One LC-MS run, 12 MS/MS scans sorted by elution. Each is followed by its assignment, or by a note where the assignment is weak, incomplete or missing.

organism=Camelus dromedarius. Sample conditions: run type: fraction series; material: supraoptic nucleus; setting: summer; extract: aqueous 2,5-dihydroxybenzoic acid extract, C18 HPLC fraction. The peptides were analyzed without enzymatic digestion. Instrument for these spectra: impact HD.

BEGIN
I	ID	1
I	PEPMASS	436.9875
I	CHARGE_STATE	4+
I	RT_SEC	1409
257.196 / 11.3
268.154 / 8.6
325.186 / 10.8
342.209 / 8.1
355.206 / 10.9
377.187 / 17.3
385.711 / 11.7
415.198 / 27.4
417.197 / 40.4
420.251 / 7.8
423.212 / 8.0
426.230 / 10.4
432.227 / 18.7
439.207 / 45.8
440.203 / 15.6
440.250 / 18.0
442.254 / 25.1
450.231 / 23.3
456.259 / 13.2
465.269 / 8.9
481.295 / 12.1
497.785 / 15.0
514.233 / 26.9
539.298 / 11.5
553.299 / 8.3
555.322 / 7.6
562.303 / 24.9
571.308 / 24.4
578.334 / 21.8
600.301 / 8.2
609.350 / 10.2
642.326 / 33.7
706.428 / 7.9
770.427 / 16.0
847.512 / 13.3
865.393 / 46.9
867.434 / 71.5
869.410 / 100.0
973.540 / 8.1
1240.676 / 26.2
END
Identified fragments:
514.233,y4+
642.326,y5+
770.427,y6+
385.711,y6++
442.254,y7++
571.308,y9++
1240.676,y10+
377.187,b3+
578.334,y5-CH4SO+
706.428,y6-CH4SO+
539.298,y9-CH4SO++
562.303,y9-H2O++
423.212,b7-NH3++
Hits:
#1 YVNKVEELKKKYGM[Oxidation]	near certain
Theoretical neutral mass: 1743.9229 Da
Precursor error: -1.2 ppm
Observed mass: 1743.921 Da

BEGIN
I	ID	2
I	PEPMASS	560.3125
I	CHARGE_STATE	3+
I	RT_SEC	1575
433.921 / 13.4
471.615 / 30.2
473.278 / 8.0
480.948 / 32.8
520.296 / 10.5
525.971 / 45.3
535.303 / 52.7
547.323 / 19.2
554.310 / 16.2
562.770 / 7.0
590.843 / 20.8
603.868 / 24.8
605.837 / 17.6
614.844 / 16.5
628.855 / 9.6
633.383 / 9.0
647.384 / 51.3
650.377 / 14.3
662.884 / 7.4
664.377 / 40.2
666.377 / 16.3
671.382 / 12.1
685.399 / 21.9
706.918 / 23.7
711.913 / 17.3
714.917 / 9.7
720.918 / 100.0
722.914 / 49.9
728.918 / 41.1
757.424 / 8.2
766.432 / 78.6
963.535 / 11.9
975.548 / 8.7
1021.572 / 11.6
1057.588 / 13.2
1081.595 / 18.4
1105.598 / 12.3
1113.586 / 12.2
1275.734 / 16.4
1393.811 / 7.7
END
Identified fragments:
473.278,y8++
666.377,y11++
722.914,y12++
766.432,y13++
963.535,b8+
614.844,b10++
664.377,b11++
720.918,b12++
757.424,y13-H2O++
605.837,b10-H2O++
711.913,b12-H2O++
554.310,precursor-H2O+++
Hits:
#1 FSLTRETKKHVLYG	near certain
Theoretical neutral mass: 1677.9202 Da
Precursor error: -2.7 ppm
Observed mass: 1677.916 Da

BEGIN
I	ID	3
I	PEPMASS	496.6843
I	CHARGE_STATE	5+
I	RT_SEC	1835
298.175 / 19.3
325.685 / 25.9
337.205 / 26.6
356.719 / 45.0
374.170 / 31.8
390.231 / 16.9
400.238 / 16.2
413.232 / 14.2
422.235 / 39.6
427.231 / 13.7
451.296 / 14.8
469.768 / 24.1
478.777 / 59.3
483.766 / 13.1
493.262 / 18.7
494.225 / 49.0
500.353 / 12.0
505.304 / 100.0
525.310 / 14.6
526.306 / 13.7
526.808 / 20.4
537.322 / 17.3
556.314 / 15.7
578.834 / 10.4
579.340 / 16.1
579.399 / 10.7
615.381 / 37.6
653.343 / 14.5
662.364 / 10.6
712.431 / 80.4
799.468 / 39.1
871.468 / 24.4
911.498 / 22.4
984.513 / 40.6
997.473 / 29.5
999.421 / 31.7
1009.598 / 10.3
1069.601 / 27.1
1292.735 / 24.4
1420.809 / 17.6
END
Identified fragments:
390.231,y3+
615.381,y5+
712.431,y6+
356.719,y6++
799.468,y7+
400.238,y7++
1009.598,y9+
505.304,y9++
337.205,y9+++
578.834,y10++
662.364,b12++
298.175,internal-LSP
374.170,internal-PEF
579.399,internal-PPKKK
Hits:
#1 ILSPRSKESVPEFPLSPPKKKD	very likely
Theoretical neutral mass: 2478.3846 Da
Precursor error: +0.2 ppm
Observed mass: 2478.385 Da

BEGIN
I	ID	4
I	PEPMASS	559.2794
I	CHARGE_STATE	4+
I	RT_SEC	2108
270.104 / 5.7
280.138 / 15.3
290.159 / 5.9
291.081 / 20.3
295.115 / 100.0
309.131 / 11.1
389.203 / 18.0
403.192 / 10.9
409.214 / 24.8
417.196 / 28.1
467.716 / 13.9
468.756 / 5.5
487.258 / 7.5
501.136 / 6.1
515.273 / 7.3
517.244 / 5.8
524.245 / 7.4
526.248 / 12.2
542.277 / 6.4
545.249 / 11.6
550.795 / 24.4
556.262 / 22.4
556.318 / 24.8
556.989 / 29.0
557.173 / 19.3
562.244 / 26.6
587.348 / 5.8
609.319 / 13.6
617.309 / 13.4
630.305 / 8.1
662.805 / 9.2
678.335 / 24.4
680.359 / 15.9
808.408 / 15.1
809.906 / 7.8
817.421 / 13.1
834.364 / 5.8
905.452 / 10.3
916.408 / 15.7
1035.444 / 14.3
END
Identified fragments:
409.214,y3+
609.319,y5+
680.359,y6+
817.421,y7+
550.795,y10++
617.309,b6+
517.244,b10++
542.277,y10-NH3++
Hits:
#1 TVAAHHPGDFTPSVHASLDKF	very likely
Theoretical neutral mass: 2233.0916 Da
Precursor error: -1.4 ppm
Observed mass: 2233.088 Da

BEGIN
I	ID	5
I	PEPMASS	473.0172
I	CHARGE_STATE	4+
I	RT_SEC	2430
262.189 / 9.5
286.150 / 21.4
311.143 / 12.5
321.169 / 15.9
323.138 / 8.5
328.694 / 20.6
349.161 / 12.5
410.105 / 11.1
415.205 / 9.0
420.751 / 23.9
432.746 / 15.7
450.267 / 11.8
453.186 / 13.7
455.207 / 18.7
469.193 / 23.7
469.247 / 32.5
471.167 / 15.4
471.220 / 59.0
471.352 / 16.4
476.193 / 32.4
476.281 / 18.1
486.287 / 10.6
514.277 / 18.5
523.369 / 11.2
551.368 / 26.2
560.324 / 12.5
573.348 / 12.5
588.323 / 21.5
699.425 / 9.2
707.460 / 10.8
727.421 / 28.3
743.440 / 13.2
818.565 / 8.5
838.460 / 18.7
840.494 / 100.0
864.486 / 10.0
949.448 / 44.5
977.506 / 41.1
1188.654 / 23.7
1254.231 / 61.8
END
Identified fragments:
743.440,y7+
840.494,y8+
420.751,y8++
1188.654,y12+
588.323,b5+
286.150,b5-NH3++
838.460,b8-NH3+
349.161,internal-GPGH
551.368,internal-PIRAL
Hits:
#1 GQFRVIGPGHPIRALVGD	toss-up
Observed mass: 1888.040 Da

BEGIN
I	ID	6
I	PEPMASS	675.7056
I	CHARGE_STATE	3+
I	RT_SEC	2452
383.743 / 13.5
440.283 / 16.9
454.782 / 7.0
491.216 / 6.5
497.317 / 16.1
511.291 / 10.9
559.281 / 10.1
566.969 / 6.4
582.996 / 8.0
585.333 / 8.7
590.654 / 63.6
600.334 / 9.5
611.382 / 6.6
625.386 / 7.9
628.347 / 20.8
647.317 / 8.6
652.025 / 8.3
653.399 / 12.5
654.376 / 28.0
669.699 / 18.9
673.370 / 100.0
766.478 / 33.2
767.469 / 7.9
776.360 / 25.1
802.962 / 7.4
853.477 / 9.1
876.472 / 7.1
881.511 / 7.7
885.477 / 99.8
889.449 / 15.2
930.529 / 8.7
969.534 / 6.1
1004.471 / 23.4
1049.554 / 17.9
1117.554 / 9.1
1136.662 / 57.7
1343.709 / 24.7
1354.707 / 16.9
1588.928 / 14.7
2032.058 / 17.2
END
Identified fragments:
491.216,y4+
647.317,y5+
776.360,y6+
889.449,y7+
1004.471,y8+
1117.554,y9+
559.281,y9++
885.477,y15++
590.654,y15+++
628.347,y16+++
652.025,y17+++
454.782,b9++
1136.662,b11+
930.529,b17++
853.477,y15-CH4SO++
876.472,y15-H2O++
654.376,precursor-CH4SO+++
669.699,precursor-H2O+++
653.399,internal-PKDKAI
Hits:
#1 AAIPKDKAILDIERPDLM[Oxidation]	very likely
Theoretical neutral mass: 2024.0976 Da
Precursor error: -1.3 ppm
Observed mass: 2024.095 Da

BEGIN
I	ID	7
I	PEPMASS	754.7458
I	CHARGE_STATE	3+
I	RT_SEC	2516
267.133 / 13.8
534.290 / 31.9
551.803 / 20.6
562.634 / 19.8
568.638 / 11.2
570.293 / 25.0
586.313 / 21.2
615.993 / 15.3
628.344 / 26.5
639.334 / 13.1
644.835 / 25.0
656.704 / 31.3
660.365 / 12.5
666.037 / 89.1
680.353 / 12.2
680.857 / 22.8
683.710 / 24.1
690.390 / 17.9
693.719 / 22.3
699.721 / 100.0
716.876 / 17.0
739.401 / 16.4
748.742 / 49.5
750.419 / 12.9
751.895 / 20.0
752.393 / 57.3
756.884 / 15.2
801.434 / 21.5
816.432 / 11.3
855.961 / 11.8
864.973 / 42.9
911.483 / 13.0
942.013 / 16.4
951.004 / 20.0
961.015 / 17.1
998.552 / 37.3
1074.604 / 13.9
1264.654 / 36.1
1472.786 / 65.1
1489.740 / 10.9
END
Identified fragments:
267.133,y2+
534.290,y5+
911.483,y16++
961.015,y17++
683.710,y18+++
1074.604,y19++
551.803,b10++
644.835,b12++
680.353,b13++
1472.786,b14+
864.973,b16++
942.013,b18++
998.552,b19++
855.961,b16-H2O++
748.742,precursor-H2O+++
Hits:
#1 GGVKVERQTFGEAIKQPGITF	near certain
Theoretical neutral mass: 2261.2168 Da
Precursor error: -0.6 ppm
Observed mass: 2261.216 Da

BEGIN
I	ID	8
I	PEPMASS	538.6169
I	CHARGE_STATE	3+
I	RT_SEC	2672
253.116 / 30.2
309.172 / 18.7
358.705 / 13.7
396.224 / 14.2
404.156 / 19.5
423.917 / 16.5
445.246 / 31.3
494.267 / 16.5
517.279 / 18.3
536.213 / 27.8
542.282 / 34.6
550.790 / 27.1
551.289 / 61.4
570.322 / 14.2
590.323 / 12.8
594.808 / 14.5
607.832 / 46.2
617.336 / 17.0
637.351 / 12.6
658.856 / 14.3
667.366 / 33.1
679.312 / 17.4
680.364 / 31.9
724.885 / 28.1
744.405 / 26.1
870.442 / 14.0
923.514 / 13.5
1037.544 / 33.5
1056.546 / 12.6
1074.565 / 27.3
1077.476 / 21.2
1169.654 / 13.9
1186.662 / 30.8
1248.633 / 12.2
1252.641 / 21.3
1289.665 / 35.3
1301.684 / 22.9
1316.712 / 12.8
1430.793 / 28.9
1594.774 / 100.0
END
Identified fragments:
253.116,y2+
870.442,y7+
404.156,b3+
744.405,b6+
494.267,b8++
551.289,b9++
607.832,b10++
724.885,b12++
542.282,b9-H2O++
517.279,precursor-CH4SO+++
Hits:
#1 M[Oxidation]QQKLVDKNIFSF	near certain
Theoretical neutral mass: 1612.8283 Da
Precursor error: +0.3 ppm
Observed mass: 1612.829 Da

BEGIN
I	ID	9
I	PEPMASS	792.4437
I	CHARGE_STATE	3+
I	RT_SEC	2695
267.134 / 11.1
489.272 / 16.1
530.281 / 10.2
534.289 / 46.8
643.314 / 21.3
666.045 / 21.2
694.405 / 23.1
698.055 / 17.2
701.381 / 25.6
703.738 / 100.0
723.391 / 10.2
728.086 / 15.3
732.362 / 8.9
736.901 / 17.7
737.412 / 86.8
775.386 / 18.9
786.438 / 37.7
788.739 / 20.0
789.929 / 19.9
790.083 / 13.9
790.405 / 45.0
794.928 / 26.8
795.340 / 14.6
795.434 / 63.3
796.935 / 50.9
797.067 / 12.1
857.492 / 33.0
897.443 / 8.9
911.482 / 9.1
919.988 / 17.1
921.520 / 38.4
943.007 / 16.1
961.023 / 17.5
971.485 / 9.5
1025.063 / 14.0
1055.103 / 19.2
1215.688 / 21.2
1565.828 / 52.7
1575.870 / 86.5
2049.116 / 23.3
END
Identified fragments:
267.134,y2+
534.289,y5+
911.482,y16++
961.023,y17++
2049.116,y18+
1025.063,y18++
1215.688,b11+
701.381,b13++
736.901,b14++
857.492,b16++
921.520,b17++
1055.103,b20++
786.438,precursor-H2O+++
Hits:
#1 LGGVKVERQTFGEAIKQPGITF	very likely
Theoretical neutral mass: 2374.3009 Da
Precursor error: +3.5 ppm
Observed mass: 2374.309 Da

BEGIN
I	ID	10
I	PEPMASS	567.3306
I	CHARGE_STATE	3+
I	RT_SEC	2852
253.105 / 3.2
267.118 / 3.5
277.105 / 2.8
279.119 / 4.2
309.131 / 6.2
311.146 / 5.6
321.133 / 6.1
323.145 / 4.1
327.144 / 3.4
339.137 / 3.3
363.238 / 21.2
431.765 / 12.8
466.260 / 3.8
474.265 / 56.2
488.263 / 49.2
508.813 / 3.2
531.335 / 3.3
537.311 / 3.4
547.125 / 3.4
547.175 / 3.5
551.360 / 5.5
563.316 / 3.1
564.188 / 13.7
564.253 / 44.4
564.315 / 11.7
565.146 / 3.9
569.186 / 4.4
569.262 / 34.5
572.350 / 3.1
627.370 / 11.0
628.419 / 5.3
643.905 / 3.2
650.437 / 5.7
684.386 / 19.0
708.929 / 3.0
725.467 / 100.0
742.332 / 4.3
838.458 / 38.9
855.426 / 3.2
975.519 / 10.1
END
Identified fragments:
628.419,y6+
725.467,y7+
363.238,y7++
431.765,y8++
508.813,y10++
537.311,y11++
627.370,b5+
684.386,b6+
838.458,b8+
975.519,b9+
488.263,b9++
650.437,internal-PIRALV
Hits:
#1 [Gln->pyro-Glu]-QFRVIGPGHPIRALVG	very likely
Theoretical neutral mass: 1698.9682 Da
Precursor error: +1.0 ppm
Observed mass: 1698.970 Da

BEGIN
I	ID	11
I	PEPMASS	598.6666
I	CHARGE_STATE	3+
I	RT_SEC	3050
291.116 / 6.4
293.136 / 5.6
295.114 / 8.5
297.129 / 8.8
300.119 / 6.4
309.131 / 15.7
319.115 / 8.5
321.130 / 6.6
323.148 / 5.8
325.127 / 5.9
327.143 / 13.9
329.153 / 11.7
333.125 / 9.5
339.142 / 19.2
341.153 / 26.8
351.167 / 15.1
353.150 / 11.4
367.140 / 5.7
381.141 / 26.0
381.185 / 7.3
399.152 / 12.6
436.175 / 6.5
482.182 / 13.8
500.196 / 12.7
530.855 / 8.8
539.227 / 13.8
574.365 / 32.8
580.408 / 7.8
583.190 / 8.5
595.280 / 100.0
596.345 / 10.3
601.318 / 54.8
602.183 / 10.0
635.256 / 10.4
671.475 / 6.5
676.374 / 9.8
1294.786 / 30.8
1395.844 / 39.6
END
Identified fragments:
671.475,y6+
530.855,y10++
574.365,y11++
1294.786,y12+
1395.844,y13+
399.152,b4+
500.196,b5+
381.141,b4-H2O+
482.182,b5-H2O+
Hits:
#1 [Gln->pyro-Glu]-QASETFSGFGKKIGLLK	very likely
Theoretical neutral mass: 1792.9723 Da
Precursor error: +3.1 ppm
Observed mass: 1792.978 Da

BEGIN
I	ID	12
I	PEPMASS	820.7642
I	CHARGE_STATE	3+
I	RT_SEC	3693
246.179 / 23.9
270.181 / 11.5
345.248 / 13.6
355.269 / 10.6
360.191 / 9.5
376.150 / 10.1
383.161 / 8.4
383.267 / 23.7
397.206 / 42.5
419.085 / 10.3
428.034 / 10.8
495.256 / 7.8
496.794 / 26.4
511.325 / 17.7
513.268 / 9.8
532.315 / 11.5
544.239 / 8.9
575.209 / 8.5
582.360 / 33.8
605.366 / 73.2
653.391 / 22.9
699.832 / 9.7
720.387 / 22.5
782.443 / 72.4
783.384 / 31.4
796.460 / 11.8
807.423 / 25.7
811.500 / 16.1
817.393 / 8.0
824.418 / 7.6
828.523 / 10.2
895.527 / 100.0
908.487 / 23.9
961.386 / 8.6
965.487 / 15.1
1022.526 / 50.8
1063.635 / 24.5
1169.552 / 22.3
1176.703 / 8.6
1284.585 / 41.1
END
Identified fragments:
246.179,y2+
345.248,y3+
605.366,y5+
720.387,y6+
807.423,y7+
908.487,y8+
965.487,y9+
1022.526,y10+
1169.552,y11+
1284.585,y12+
783.384,y15++
270.181,b3+
383.267,b4+
511.325,b5+
582.360,b6+
653.391,b7+
782.443,b8+
895.527,b9+
1063.635,b11+
1176.703,b12+
355.269,a4+
360.191,internal-PYV
376.150,internal-DPY
397.206,internal-PALD
Hits:
#1 VGIIQAAELPALDM[Oxidation]GGTSDPYVKV	near certain
Theoretical neutral mass: 2459.2618 Da
Precursor error: +3.7 ppm
Observed mass: 2459.271 Da